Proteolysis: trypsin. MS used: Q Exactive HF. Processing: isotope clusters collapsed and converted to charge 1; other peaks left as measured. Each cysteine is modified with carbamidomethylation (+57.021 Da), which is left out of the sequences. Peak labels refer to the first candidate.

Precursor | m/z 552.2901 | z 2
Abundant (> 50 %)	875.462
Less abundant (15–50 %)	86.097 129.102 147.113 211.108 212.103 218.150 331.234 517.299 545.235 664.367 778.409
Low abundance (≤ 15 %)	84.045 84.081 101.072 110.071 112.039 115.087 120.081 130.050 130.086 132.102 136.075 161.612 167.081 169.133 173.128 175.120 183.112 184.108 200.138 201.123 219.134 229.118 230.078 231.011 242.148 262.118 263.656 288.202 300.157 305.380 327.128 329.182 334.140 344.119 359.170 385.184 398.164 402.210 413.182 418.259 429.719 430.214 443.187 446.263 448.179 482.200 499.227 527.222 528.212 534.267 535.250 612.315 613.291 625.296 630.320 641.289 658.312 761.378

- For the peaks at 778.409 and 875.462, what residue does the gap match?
  The difference is 97.053, which corresponds to proline (P), residue mass 97.053.

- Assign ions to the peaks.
  147.113 (y(1)); 218.150 (y(2)); 331.234 (y(3)); 446.263 (y(4)); 517.299 (y(5)); 664.367 (y(6)); 778.409 (y(7)); 875.462 (y(8)); 130.050 (b(1)); 229.118 (b(2)); 129.102 (y(1)-H2O); 130.086 (y(1)-NH3); 200.138 (y(2)-H2O); 761.378 (y(7)-NH3); 429.719 (y(8)-NH3^2+); 211.108 (b(2)-H2O); 641.289 (b(6)-NH3); 201.123 (a(2)); 184.108 (int. PN-CO); 212.103 (int. PN); 262.118 (int. NF); 300.157 (int. ADI); 334.140 (int. FAD); 359.170 (int. PNF); 448.179 (int. NFAD); 545.235 (int. PNFAD); 84.081 (immonium K-NH3); 86.097 (immonium L/I); 120.081 (immonium F)

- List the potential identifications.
  1. [Acetyl]-SVPNFADIAK - 99%